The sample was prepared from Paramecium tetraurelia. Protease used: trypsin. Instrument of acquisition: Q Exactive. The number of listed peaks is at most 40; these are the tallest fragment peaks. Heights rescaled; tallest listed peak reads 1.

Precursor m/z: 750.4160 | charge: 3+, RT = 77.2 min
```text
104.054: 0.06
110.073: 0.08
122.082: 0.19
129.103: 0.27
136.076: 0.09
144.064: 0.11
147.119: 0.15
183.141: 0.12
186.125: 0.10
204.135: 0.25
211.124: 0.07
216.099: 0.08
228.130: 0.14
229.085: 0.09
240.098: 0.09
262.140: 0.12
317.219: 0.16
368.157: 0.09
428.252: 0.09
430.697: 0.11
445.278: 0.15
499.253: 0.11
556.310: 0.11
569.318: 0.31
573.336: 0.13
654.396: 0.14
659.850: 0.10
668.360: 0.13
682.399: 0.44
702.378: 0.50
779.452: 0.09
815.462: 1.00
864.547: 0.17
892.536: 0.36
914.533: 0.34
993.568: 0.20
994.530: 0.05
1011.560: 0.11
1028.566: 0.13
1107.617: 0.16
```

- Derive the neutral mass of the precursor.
  With 1.00728 as the proton mass, (m/z − 1.00728) × 3 = 2248.226 Da.

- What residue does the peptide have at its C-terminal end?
  Lysine, i.e. K.

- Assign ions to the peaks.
  204.135 y2
317.219 y3
445.278 y4
573.336 y5
702.378 y6
815.462 y7
914.533 y8
1028.566 y9
1011.560 y18(2+)
228.130 b2
569.318 b5
682.399 b6
779.452 b7
892.536 b8
1107.617 b10
668.360 b12(2+)
129.103 y1-H2O
186.125 y2-H2O
428.252 y4-NH3
556.310 y5-NH3
659.850 b12-NH3(2+)
864.547 a8
216.099 int. TN
499.253 int. IEQQ

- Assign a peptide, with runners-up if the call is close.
  #1 INGQRIPITNNNVIEQQLGK 99%